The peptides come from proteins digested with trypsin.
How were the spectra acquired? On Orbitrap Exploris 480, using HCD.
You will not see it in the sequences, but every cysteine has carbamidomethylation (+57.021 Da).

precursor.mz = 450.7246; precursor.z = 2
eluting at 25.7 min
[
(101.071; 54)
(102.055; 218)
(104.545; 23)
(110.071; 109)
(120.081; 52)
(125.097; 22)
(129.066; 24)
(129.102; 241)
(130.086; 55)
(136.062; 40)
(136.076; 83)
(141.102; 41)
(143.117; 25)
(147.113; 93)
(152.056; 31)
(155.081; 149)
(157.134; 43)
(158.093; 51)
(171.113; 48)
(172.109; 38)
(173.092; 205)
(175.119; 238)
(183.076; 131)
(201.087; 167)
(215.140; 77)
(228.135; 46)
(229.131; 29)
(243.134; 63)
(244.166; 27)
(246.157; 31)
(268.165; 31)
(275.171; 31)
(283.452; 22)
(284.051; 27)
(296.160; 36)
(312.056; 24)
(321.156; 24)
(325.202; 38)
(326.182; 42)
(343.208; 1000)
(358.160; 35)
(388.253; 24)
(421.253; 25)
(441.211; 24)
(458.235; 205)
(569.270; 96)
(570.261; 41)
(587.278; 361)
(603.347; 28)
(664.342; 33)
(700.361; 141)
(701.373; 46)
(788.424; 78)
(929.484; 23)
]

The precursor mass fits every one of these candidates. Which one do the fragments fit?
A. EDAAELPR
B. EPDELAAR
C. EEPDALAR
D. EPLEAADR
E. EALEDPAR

The answer is E. The number of matched b and y ions is 1 for A, 2 for B, 2 for C, 1 for D and 7 for E.

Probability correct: 0.99
Peak identities:
175.119,y1
246.157,y2
343.208,y3
458.235,y4
587.278,y5
700.361,y6
201.087,b2
158.093,y1-NH3
229.131,y2-NH3
326.182,y3-NH3
441.211,y4-NH3
569.270,y5-H2O
183.076,b2-H2O
296.160,b3-H2O
102.055,a1
173.092,a2
215.140,internal LE-CO
243.134,internal LE
358.160,internal LED